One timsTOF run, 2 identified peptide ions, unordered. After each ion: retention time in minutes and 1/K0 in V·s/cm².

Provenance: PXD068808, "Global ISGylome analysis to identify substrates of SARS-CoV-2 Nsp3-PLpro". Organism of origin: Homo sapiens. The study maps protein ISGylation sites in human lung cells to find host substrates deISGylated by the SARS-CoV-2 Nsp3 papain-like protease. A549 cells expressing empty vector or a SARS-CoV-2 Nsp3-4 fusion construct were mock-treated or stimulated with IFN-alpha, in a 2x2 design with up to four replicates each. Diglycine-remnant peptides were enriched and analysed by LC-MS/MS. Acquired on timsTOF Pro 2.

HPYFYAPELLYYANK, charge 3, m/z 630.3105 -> 1/K0 0.867, RT 42.6 min
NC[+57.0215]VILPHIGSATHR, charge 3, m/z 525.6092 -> 1/K0 0.776, RT 28.1 min